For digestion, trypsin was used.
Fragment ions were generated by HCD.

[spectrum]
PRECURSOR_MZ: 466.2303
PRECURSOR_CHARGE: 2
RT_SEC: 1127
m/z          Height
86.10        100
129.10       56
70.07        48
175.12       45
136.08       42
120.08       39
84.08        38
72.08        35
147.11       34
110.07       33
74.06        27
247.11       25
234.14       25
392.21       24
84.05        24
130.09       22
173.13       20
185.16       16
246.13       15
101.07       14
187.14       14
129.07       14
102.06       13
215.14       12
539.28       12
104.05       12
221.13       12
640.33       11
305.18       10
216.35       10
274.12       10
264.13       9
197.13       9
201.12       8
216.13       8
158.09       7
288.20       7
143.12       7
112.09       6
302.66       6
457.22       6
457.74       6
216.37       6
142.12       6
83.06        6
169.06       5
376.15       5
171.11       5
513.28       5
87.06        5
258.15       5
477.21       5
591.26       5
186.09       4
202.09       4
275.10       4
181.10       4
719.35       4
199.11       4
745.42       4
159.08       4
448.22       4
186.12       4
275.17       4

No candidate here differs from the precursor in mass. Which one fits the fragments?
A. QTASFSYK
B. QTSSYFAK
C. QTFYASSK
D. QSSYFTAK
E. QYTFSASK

E.

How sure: almost certain
Assigned peaks:
147.11  y1
234.14  y2
305.18  y3
392.21  y4
539.28  y5
640.33  y6
129.10  y1-H2O
130.09  y1-NH3
216.13  y2-H2O
274.12  b2-H2O
275.10  b2-NH3
376.15  b3-NH3
101.07  a1
264.13  a2
457.22  prec-H2O++
74.06  imm. T
84.05  imm. Q-NH3
84.08  imm. K-NH3
120.08  imm. F
136.08  imm. Y